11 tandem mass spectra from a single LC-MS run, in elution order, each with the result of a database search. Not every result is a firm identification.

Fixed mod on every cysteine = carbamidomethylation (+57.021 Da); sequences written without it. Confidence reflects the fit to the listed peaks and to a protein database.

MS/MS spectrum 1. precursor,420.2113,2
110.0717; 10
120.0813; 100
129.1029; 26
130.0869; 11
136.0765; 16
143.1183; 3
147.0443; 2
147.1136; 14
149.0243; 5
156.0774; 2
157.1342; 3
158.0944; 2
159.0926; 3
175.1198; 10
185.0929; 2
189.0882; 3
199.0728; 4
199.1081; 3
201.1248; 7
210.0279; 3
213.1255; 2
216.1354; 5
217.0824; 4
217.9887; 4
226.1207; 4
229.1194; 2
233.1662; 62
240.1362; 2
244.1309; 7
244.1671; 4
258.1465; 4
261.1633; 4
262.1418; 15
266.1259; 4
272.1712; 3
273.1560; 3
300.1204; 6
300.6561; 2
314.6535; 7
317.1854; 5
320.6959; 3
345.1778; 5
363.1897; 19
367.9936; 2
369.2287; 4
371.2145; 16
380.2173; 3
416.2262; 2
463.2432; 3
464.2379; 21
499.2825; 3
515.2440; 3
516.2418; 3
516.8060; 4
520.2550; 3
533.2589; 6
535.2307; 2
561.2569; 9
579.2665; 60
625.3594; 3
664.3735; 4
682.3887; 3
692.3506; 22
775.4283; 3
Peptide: FIDTTS[Formyl]K (highly likely)
Molecular formula: C37H58N8O14
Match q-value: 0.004
Observed mass: 838.408 Da
Fragment assignments: immonium F = 120.0813 | a2 = 233.1662 | y5 = 579.2665 | y1-H2O = 129.1029 | y6 = 692.3506 | y4 = 464.2379 | y3 = 363.1897 | y2 = 262.1418 | y1 = 147.1136 | y1-NH3 = 130.0869 | y5-H2O = 561.2569 | int ID-CO = 201.1248 | y2-H2O = 244.1309 | y3-H2O = 345.1778 | b2 = 261.1633 | int DT = 217.0824 | int DT-H2O = 199.0728 | int DT-CO = 189.0882 | int ID = 229.1194

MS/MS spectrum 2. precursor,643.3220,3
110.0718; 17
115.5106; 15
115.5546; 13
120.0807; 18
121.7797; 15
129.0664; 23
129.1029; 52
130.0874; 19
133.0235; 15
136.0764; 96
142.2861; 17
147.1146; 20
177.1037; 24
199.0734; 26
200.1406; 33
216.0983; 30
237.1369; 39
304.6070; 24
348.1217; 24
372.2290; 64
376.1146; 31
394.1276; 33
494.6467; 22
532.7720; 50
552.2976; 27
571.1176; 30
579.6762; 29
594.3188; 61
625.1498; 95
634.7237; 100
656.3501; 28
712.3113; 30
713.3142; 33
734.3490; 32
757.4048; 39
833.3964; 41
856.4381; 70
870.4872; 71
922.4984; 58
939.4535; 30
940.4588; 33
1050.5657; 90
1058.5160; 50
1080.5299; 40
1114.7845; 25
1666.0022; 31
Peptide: TNSQGHTM[Oxidation]AIITFHPQK isolated at M+1 (highly likely)
Molecular formula: C83H131N25O26S
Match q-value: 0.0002
Observed mass: 1926.944 Da (M+1 peak)
Fragment assignments: y7 = 870.4872 | y15²⁺ = 856.4381 | y3 = 372.2290 | y1-H2O = 129.1029 | y6 = 757.4048 | b2 = 216.0983 | y5 = 656.3501 | b2-NH3 = 199.0734 | y1 = 147.1146 | y1-NH3 = 130.0874 | immonium F = 120.0807 | immonium H = 110.0718

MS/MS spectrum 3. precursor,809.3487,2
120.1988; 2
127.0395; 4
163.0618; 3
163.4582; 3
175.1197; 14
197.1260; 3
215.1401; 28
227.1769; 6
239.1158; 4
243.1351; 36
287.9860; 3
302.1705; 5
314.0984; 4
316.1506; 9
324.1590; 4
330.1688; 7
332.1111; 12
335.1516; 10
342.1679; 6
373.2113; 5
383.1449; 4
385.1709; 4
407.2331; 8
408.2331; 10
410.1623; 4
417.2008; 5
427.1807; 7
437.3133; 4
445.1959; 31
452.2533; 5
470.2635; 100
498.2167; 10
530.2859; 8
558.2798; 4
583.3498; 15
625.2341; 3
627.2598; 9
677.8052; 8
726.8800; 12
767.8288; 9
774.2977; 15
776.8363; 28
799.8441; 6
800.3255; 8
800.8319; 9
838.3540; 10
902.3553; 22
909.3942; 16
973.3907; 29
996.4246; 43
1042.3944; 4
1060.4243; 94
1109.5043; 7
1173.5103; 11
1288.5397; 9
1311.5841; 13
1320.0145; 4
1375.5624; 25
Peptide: not identified
Observed mass: 1616.683 Da

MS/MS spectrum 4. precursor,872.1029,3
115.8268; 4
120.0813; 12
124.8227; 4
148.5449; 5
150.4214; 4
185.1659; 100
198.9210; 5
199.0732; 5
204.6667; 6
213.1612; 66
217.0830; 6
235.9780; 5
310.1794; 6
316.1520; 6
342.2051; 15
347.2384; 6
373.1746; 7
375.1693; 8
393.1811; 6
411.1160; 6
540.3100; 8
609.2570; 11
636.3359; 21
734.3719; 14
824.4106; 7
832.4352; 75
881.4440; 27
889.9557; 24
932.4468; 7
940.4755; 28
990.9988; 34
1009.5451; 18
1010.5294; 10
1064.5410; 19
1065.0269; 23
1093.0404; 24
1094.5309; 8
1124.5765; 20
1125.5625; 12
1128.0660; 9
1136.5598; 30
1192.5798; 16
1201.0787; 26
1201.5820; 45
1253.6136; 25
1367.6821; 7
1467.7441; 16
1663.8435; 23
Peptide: VLENQM[Oxidation]FIIWNKMNHHGRSSR isolated at M+1 (about even); alternatively VLENQMFIIWNKM[Oxidation]NHHGRSSR isolated at M+1 (less likely)
Too few site-determining ions to place the modification firmly.
Observed mass: 2613.287 Da (M+1 peak)
Fragment assignments (best match): a2 = 185.1659 | b2 = 213.1612 | y19²⁺ iso1 = 1201.5820 | y18²⁺ = 1136.5598 | y19²⁺ = 1201.0787 | b13 = 1663.8435 | y10-NH3 = 1192.5798 | b3 = 342.2051 | immonium F = 120.0813

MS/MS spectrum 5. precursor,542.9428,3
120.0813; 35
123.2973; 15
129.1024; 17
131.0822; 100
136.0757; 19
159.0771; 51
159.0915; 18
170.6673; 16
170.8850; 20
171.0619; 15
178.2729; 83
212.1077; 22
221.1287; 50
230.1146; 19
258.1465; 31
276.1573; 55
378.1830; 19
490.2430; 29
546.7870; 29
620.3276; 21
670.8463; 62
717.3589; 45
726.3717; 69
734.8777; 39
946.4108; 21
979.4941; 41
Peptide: SAQTFLSEIRW[Dioxidation]EK (more likely than not)
Observed mass: 1625.807 Da
Fragment assignments: a2 = 131.0822 | y11-NH3²⁺ = 726.3717 | y10²⁺ = 670.8463 | y2 = 276.1573 | b2 = 159.0771 | b7-H2O = 717.3589 | y7 = 979.4941 | y11²⁺ = 734.8777 | immonium F = 120.0813 | y2-H2O = 258.1465 | y8²⁺ = 546.7870 | y7²⁺ = 490.2430 | y9²⁺ = 620.3276 | int QT = 230.1146 | immonium W = 159.0915 | y1-H2O = 129.1024

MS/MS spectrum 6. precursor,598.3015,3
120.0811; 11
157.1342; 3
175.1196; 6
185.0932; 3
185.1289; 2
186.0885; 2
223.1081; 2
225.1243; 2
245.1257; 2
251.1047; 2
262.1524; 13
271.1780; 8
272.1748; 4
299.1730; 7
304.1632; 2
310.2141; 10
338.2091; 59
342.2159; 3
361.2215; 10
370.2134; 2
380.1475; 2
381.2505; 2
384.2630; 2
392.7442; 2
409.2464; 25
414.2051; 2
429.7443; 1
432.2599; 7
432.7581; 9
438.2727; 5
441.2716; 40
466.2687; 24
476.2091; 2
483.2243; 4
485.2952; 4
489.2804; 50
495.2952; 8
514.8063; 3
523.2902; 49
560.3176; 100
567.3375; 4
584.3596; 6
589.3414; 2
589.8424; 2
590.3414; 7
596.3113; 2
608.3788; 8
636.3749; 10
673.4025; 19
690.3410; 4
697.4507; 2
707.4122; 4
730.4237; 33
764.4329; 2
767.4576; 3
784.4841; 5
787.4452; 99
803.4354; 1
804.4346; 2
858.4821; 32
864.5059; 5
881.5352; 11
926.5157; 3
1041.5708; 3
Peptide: ANEKTESSSAQQVAVSR isolated at M+1 (more likely than not)
Observed mass: 1791.883 Da (M+1 peak)
Fragment assignments: y7 = 787.4452 | y8 = 858.4821 | y2 = 262.1524 | y3 = 361.2215 | int QVA = 299.1730 | y4 = 432.2599 | y1 = 175.1196 | b2 = 186.0885 | y2-NH3 = 245.1257 | y8²⁺ = 429.7443

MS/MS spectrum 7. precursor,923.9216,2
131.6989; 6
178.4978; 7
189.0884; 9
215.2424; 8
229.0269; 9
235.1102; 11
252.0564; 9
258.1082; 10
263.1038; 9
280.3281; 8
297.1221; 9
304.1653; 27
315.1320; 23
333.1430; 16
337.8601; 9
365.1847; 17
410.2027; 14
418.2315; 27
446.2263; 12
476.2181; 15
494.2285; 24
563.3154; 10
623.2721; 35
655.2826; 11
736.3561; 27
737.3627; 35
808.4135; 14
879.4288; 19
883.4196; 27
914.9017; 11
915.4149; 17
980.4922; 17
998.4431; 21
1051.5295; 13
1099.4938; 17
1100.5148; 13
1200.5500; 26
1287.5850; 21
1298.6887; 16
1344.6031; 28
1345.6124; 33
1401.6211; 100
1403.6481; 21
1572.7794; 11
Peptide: TSSGLGGSTTDFLEEW[Dioxidation]K (highly likely)
Molecular formula: C79H119N19O32
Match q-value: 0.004
Observed mass: 1845.829 Da
Fragment assignments: y12 = 1401.6211 | y4 = 623.2721 | y11 iso1 = 1345.6124 | y11 = 1344.6031 | y6 = 883.4196 | y5 = 736.3561 | a5 = 418.2315 | y9 = 1200.5500 | y3 = 494.2285 | b4-H2O = 315.1320 | y10 = 1287.5850 | y8 = 1099.4938 | precursor-NH3²⁺ = 915.4149 | y2 = 365.1847 | b4 = 333.1430 | y3-H2O = 476.2181 | b5 = 446.2263 | int DF-CO = 235.1102 | b3-H2O = 258.1082 | b2 = 189.0884 | int DF = 263.1038

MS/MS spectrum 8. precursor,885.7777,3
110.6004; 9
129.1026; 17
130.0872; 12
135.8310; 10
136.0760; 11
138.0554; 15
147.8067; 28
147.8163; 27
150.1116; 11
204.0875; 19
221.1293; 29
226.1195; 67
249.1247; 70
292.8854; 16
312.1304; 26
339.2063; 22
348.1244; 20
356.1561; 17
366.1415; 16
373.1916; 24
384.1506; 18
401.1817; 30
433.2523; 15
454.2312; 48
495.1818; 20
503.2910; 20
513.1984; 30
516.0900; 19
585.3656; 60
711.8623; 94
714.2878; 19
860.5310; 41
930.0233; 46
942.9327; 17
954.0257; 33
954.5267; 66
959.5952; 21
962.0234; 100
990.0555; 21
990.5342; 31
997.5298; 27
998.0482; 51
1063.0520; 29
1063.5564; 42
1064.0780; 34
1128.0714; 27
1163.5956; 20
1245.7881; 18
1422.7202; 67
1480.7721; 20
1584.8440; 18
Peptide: GGTNAEMAPQIDYTVM[Oxidation]VFKPIVEK isolated at M+1 (highly likely)
Molecular formula: C118H188N28O37S2
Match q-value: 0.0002
Observed mass: 2654.311 Da (M+1 peak)
Fragment assignments: y16²⁺ = 962.0234 | y5 = 585.3656 | int PQID = 454.2312 | y16-CH4SO²⁺ = 930.0233 | y18²⁺ iso1 = 1063.5564 | y7 = 860.5310 | b5 = 401.1817 | b6-NH3 = 513.1984 | y18²⁺ = 1063.0520 | y17²⁺ = 997.5298 | b4-H2O = 312.1304 | int PQI = 339.2063 | y8 = 959.5952 | b8-H2O = 714.2878 | y13 = 1584.8440 | b5-NH3 = 384.1506 | y1-H2O = 129.1026 | y1-NH3 = 130.0872 | immonium Y = 136.0760

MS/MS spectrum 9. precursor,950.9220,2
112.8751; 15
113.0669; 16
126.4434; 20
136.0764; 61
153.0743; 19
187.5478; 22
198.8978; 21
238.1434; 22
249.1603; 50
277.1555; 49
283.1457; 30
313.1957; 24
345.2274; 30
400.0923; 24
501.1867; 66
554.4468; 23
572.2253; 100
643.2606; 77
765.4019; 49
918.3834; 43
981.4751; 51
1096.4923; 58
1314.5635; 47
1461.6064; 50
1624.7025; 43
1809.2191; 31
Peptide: LYYFW[Dioxidation]DTDYQEGLR (highly likely)
Molecular formula: C89H117N19O28
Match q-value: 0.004
Observed mass: 1899.829 Da
Fragment assignments: immonium Y = 136.0764 | y9 = 1096.4923 | y8 = 981.4751 | a2 = 249.1603 | y11 = 1461.6064 | b2 = 277.1555 | y6 = 765.4019 | y10 = 1314.5635 | y12 = 1624.7025 | y3 = 345.2274

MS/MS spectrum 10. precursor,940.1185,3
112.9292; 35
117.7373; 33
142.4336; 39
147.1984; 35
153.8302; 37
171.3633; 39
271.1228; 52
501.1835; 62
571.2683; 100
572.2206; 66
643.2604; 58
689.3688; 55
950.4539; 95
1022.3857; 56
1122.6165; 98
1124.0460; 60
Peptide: MRGPEPGPQPTM[Oxidation]EGDVLDTLEALGYK isolated at M+1 (about even)
Observed mass: 2817.334 Da (M+1 peak)
Fragment assignments: b5 = 571.2683 | y10 = 1122.6165 | b9 = 950.4539 | y21²⁺ = 1124.0460 | b2-NH3 = 271.1228

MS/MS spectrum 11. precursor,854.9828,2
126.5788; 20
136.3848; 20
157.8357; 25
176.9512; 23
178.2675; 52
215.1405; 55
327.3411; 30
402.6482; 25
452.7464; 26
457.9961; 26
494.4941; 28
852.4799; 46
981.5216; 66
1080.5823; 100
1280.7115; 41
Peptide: TLLTSLVEGEAVHLAR (highly likely)
Molecular formula: C75H129N21O24
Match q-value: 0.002
Observed mass: 1707.951 Da
Termini: one end was not made by the enzyme
Fragment assignments: y10 = 1080.5823 | y9 = 981.5216 | b2 = 215.1405 | y8 = 852.4799 | y12 = 1280.7115

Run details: Organism(s): Homo sapiens. The proteins underwent trypsin digestion. Spectra from LTQ Orbitrap, fragmentation method HCD.